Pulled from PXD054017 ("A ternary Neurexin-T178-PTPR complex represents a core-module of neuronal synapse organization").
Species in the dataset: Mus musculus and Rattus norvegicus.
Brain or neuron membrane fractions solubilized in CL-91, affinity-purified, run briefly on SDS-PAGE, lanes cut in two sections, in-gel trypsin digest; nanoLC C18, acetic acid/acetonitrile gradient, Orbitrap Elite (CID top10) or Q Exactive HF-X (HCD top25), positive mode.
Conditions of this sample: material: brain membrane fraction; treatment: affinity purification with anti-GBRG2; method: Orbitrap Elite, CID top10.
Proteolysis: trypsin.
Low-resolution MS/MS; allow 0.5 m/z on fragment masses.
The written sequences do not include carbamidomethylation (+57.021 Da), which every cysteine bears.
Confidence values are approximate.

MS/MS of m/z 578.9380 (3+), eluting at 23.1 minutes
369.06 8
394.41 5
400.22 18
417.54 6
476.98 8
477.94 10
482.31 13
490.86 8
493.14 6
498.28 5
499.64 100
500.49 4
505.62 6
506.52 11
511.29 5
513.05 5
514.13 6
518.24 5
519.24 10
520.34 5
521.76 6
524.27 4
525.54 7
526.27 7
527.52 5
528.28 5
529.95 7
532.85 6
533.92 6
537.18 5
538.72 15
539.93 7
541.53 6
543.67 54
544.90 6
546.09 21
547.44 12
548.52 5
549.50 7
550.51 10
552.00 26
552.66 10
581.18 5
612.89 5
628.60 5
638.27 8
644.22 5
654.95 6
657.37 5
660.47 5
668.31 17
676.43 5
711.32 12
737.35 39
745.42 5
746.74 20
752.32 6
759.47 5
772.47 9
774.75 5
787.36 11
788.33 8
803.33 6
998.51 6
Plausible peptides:
  AGRPEPEPES[Formyl]EQPAGR (confidence 90%)
PTMs: formylation on S10; Molecular formula: C71H111N23O28; Calculated mass: 1733.7969 Da; Error: -2.7 ppm; Matched intensity: 33%; Cleavages seen: 6 of 15; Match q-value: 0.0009; Protein match: ubiquitinyl hydrolase 1 (Usp31, E9Q6Y8); Protein positions: 158-173; Order not shown by the fragments: A1-E5, P6-E7, P8-E9, P13-R16
Identified fragments:
ion	m/z
b7++	369.06
y4	400.22
b9++	482.31
y9++	499.64
y5	528.28
y11++	612.89
y6	657.37
b12++ or y12-H2O++	668.31
b7	737.35
y7	772.47
y9	998.51